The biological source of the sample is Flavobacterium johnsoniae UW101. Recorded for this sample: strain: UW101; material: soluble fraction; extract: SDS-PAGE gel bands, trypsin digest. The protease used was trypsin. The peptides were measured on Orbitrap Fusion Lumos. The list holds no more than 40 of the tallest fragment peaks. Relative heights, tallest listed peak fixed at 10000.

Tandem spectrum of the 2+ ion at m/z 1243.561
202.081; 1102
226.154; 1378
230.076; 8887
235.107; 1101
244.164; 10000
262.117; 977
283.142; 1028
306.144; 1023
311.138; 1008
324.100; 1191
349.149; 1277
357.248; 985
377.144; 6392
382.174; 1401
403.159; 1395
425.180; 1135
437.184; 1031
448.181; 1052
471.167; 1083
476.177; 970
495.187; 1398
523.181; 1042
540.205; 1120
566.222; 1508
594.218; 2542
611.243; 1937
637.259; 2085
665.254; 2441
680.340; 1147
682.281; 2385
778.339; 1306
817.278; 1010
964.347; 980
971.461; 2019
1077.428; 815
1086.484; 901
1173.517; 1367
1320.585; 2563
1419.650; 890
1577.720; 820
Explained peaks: a2 202.081 | y2-H2O 226.154 | b2 230.076 | YA internal 235.107 | y2 244.164 | NF internal 262.117 | FY-CO internal 283.142 | YAA internal 306.144 | FY internal 311.138 | C[Carbamidomethyl]Y internal 324.100 | a3 349.149 | y3 357.248 | b3 377.144 | FYA internal 382.174 | NFY internal 425.180 | C[Carbamidomethyl]YI internal 437.184 | FC[Carbamidomethyl]Y internal 471.167 | b4-NH3 523.181 | b4 540.205 | b5-NH3 594.218 | b5 611.243 | b6-NH3 665.254 | y5 680.340 | b6 682.281 | b7-NH3 778.339 | y8 971.461 | y9 1086.484 | y10 1173.517 | y11 1320.585 | y12 1419.650 | y14 1577.720
Possible peptides:
- DNFYAALNSAVFSDGSFC[Carbamidomethyl]YIPK (firm)
Mods: carbamidomethylation on C18
Formula: C114H160N26O35S
Bond coverage: 14 of 21
Organism: Flavobacterium johnsoniae
Precursor neutral mass: 2485.107 Da